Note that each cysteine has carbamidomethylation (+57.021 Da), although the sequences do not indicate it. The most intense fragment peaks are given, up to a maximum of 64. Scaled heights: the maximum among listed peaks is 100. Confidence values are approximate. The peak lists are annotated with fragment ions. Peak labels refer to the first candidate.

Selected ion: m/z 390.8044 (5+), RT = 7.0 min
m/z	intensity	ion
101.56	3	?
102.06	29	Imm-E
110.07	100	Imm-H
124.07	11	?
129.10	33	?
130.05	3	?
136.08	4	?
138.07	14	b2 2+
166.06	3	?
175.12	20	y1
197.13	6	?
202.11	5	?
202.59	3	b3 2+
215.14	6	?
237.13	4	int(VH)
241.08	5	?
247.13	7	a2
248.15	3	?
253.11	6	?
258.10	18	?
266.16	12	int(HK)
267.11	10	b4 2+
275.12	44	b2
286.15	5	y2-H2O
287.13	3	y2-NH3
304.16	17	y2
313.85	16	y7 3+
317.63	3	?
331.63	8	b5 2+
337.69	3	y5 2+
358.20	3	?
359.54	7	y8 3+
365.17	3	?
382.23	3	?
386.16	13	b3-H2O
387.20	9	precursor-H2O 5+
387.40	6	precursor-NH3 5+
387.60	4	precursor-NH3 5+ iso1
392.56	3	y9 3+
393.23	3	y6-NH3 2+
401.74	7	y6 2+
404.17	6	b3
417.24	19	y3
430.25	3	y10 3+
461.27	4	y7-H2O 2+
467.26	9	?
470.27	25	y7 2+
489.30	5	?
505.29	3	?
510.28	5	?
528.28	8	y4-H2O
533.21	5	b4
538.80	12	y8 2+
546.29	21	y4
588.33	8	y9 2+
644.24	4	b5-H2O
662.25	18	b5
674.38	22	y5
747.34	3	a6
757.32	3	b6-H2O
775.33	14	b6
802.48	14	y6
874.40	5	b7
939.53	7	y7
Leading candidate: HHEEEIVHHKKEIER
Match probability: 0.99
Molecular formula: C84H132N28O26 | Calculated monoisotopic mass: 1948.9868 Da | Mass error: -0.6 ppm | Explained intensity: 80% | Bonds covered: 13 of 14 | From protein: ATPase inhibitor, mitochondrial (ATP5IF1, Q9UII2) | Protein positions: 73-87 | Measured neutral mass: 1948.986 Da

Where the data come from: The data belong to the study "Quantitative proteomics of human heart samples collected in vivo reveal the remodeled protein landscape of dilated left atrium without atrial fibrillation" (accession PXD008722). Origin (species): Homo sapiens. Peptides were produced with trypsin as the protease. The instrument was Q Exactive, and the fragmentation method was HCD.